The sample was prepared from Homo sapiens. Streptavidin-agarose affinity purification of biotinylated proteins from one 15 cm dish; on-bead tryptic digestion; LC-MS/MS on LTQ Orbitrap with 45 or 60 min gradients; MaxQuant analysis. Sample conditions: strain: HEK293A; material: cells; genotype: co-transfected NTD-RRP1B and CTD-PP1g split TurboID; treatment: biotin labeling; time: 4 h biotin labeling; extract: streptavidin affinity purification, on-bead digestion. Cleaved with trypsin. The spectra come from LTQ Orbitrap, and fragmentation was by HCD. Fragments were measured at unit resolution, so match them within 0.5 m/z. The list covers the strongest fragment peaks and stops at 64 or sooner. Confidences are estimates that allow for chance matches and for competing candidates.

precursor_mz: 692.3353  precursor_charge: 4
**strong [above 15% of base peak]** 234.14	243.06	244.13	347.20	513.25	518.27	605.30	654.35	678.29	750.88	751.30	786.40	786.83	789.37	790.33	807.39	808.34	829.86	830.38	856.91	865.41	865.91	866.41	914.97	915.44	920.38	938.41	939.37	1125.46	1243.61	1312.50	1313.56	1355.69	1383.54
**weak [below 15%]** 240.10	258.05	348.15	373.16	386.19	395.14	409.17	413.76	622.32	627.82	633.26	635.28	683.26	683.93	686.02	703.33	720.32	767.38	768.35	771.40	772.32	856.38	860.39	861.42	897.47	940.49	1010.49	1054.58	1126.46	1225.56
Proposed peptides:
* NKTSTTSSMVASAEQPRGNVDEELSK, probability 0.99
Mass error: -0.6 ppm
Bond coverage: 12 of 25
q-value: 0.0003
Source protein: Protein phosphatase inhibitor 2 (PPP1R2, P41236)
Protein positions: 17-42
Protein's organism: Homo sapiens
Peak labels: y_2 (234.14) | b_2 (243.06) | y_3 (347.20) | y_5 (605.30) | y_11²⁺ (622.32) | b_6 (633.26) | y_19³⁺ or b_20³⁺ (683.26) | b_7-NH3 or y_6-NH3 (703.33) | y_6 or b_7 (720.32) | y_13²⁺ (751.30) | y_14²⁺ (786.40) | b_8-H2O (789.37) | b_8-H2O M+1 (790.33) | b_8 (807.39) | b_8 M+1 (808.34) | y_15²⁺ (829.86) | y_16²⁺ (865.41) | y_17²⁺ (915.44) | b_9-H2O (920.38) | b_9 (938.41) | y_11-H2O (1225.56) | y_11 (1243.61)